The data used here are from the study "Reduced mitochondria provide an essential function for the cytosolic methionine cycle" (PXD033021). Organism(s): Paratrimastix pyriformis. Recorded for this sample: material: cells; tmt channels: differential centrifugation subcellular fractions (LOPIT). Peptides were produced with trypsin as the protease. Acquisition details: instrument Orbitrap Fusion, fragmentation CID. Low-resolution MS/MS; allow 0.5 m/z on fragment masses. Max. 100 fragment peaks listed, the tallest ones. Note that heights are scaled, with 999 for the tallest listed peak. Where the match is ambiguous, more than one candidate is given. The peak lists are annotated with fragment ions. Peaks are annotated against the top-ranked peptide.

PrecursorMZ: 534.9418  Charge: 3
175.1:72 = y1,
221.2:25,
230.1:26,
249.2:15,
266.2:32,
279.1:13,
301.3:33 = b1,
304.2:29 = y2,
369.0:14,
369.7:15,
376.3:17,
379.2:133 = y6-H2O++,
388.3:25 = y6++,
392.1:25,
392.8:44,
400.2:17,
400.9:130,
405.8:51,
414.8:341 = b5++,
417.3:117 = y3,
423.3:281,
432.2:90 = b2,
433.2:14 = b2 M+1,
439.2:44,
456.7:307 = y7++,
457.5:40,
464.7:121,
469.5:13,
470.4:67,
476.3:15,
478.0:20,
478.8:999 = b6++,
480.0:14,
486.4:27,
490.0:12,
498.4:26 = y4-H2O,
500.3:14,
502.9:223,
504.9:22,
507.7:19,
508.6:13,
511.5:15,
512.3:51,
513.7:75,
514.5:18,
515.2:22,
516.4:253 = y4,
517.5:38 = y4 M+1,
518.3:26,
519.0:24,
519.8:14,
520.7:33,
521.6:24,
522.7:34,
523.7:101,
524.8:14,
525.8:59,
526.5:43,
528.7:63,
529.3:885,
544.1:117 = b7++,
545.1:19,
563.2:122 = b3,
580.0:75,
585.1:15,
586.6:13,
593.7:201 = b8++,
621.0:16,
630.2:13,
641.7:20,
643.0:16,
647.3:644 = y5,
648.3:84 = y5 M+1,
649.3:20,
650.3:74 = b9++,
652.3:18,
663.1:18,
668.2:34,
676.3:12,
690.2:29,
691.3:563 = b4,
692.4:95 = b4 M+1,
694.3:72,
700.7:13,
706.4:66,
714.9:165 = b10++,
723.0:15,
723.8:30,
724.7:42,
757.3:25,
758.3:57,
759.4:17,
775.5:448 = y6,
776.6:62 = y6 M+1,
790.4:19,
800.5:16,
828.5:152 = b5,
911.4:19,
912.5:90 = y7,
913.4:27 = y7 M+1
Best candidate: (+229.16)-AMMQHQMVLER (high, 99%)
PTMs: a TMT 6/10/11-plex tag on the N-terminus | Precursor error: -0.5 ppm | Intensity explained: 60% | Bonds covered: 10 of 10 | Source protein: Xpg i-region protein (PAPYR_4929, A0ABQ8UIS4) | Taxon: Paratrimastix pyriformis | Order not shown by the fragments: none